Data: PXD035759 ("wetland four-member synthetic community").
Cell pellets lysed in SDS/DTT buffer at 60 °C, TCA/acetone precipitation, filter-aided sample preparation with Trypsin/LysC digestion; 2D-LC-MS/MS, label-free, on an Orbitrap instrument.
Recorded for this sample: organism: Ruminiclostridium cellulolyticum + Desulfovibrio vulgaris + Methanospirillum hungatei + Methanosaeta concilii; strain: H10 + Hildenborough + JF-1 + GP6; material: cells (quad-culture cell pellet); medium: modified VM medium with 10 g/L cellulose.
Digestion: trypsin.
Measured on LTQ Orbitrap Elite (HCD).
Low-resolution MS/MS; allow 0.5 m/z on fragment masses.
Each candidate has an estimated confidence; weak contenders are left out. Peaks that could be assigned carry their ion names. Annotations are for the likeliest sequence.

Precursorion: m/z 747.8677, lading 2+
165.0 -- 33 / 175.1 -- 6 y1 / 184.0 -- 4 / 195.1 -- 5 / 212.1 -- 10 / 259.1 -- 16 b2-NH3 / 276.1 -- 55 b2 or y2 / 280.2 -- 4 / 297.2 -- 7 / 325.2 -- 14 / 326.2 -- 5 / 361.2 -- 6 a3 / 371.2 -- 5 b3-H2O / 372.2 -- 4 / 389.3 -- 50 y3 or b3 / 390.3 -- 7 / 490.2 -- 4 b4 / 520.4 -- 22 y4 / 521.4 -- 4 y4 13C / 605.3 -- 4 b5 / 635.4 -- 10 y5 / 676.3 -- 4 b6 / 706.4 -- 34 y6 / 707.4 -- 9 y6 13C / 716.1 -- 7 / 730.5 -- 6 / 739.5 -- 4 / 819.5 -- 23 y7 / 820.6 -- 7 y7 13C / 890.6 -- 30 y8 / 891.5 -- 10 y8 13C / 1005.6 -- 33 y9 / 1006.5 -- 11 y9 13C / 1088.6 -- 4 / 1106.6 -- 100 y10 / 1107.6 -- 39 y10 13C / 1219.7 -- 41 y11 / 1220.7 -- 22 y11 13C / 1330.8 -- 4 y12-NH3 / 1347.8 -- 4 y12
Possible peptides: {"M(+15.99)QITDAIADMLTR": 0.99}
Modifications: oxidation on M1
Elemental formula: C61H107N17O22S2
Theoretical neutral mass: 1493.7218 Da
Mass error: -0.6 ppm
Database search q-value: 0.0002
Source protein: Small ribosomal subunit protein uS8 (rpsH, B8I7Z3)
Location: 1-13
Precursor neutral mass: 1493.721 Da